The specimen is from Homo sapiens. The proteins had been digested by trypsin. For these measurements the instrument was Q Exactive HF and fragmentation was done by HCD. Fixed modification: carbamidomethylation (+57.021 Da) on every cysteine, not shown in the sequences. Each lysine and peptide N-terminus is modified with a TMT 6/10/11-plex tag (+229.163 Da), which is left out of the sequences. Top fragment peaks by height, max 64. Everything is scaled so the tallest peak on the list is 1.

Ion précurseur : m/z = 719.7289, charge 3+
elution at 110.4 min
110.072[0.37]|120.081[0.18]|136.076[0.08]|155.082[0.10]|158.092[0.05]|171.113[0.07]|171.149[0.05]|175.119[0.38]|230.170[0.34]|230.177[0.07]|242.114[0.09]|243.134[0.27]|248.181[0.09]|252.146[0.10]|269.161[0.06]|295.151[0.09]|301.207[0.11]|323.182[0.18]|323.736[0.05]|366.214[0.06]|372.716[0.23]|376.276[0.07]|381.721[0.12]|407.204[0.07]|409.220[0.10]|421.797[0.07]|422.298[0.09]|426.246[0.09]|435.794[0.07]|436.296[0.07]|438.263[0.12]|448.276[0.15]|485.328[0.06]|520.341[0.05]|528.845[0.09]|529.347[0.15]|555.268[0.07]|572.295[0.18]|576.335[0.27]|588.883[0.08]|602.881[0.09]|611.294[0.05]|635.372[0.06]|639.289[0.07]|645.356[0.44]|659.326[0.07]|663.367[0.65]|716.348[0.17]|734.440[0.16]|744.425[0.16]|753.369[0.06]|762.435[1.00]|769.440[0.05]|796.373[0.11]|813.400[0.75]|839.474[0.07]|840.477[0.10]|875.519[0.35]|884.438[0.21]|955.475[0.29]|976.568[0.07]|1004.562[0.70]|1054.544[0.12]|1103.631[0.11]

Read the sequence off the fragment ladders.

A neutral mass of 2156.165 Da follows from the precursor at m/z 719.7289 with charge 3+.

Beginning at water plus a proton (19.018), read the y ions from the C-terminus:
y1 175.119: +156.101 = R
y? 572.295: +397.176 = residues not identified by this step
y? 659.326: +87.031 = S
y? 716.348: +57.022 = G
y? 813.400: +97.052 = P
y? 884.438: +71.038 = A
y? 955.475: +71.037 = A
y? 1054.544: +99.069 = V
Step from the final y ion to the whole peptide (MH+): 1102.63 = residues not identified by this step

Take a proton (1.007) as the start and read the b series from the N-terminus:
b1 301.207: +300.200 = A with the terminal +229.16
b2 448.276: +147.069 = F
b3 576.335: +128.059 = Q
b4 663.367: +87.032 = S
b5 762.435: +99.068 = V
b6 875.519: +113.084 = L/I
b7 1004.562: +129.043 = E
b8 1103.631: +99.069 = V

These singly charged ions give only part of the sequence: AFQSVLEVVAAPGS{397.176}R. Each L may be isoleucine.

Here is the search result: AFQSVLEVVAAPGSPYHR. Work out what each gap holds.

397.176: PYH, 397.175 by calculation
Peptide mass: 2156.158 Da (calculated).

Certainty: 99%
Annotated peaks:
- 175.119: y1
- 572.295: y4
- 659.326: y5
- 716.348: y6
- 813.400: y7
- 407.204: y7++
- 884.438: y8
- 955.475: y9
- 1054.544: y10
- 301.207: b1
- 448.276: b2
- 576.335: b3
- 663.367: b4
- 762.435: b5
- 875.519: b6
- 1004.562: b7
- 1103.631: b8
- 158.092: y1-NH3
- 295.151: y2-NH3
- 555.268: y4-NH3
- 796.373: y7-NH3
- 645.356: b4-H2O
- 744.425: b5-H2O
- 635.372: a4
- 734.440: a5
- 976.568: a7
- 155.082: internal PG
- 171.113: internal VA
- 242.114: internal PGS
- 243.134: internal LE
- 639.289: internal PGSPYH
- 110.072: immonium H
- 120.081: immonium F
- 136.076: immonium Y
- 230.170: whole tag